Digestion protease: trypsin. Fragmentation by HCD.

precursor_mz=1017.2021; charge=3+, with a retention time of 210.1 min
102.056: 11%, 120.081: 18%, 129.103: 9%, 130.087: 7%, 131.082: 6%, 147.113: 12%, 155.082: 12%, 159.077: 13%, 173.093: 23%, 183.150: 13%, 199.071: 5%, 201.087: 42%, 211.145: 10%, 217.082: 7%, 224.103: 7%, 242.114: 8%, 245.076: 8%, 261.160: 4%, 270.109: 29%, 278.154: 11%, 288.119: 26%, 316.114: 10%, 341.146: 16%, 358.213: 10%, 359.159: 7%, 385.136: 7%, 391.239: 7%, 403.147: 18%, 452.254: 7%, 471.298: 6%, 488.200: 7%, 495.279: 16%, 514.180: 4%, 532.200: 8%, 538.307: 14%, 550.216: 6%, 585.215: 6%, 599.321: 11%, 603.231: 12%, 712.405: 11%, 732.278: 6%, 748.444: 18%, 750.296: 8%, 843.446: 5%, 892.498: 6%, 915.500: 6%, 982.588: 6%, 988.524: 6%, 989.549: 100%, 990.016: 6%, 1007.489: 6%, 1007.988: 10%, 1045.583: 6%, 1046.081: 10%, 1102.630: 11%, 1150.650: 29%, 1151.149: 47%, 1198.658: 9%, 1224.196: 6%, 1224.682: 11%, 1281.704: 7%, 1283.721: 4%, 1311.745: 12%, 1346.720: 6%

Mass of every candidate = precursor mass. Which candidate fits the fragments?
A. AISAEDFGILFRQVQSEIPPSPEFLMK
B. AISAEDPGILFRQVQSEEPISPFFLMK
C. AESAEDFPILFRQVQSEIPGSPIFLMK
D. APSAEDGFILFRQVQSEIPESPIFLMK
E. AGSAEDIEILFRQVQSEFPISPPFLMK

Candidate C, AESAEDFPILFRQVQSEIPGSPIFLMK.

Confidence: secure
Fragment ions:
- 102.06: immonium E
- 120.08: immonium F
- 129.10: y1-H2O
- 130.09: y1-NH3
- 131.08: internal-SA-CO
- 147.11: y1
- 155.08: internal-PG
- 159.08: internal-SA
- 173.09: a2
- 183.15: internal-PI-CO
- 199.07: internal-ES-H2O
- 201.09: b2
- 211.15: internal-PI
- 217.08: internal-ES
- 224.10: internal-PGS-H2O
- 242.11: internal-PGS
- 245.08: internal-ED
- 261.16: internal-LF
- 270.11: b3-H2O
- 278.15: y2
- 288.12: b3
- 316.11: internal-AED
- 341.15: b4-H2O
- 358.21: internal-FPI
- 359.16: b4
- 391.24: y3
- 403.15: internal-SAED
- 452.25: internal-PGSPI
- 471.30: internal-FPIL
- 488.20: b5
- 495.28: y9(2+)
- 538.31: y4
- 585.22: b6-H2O
- 599.32: internal-PGSPIF
- 603.23: b6
- 732.28: b7-H2O
- 748.44: y6
- 750.30: b7
- 892.50: y8
- 915.50: y16(2+)
- 989.55: y9
- 1045.58: y18(2+)
- 1046.08: y18(2+) M+1
- 1102.63: y10
- 1150.65: y20(2+)
- 1151.15: y20(2+) M+1
- 1224.20: y21(2+)
- 1281.70: y22(2+)